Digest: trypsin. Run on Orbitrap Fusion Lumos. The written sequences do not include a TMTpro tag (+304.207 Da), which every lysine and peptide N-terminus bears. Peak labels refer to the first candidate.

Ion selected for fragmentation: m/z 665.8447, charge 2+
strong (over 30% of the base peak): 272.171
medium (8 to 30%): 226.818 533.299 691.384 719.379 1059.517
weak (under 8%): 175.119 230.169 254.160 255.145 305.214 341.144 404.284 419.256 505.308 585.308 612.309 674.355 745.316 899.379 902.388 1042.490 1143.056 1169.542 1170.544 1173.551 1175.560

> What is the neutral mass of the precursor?
1329.675 Da, from (m/z − 1.00728) × 2.

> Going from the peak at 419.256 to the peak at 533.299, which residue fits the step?
The two peaks differ by 114.043; this matches asparagine (N), residue mass 114.043.

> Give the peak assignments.
mz,ion
175.12,y1 +R
272.17,y2 +P
612.31,y5 +PQD
419.26,b1 +N
533.30,b2 +N
719.38,b3 +W
1059.52,b6 +PQD
254.16,y2-H2O
255.15,y2-NH3
1042.49,b6-NH3
505.31,a2
691.38,a3
341.14,int PQD
305.21,intact tag

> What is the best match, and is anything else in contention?
NNWPQDPR
Confidence: 98%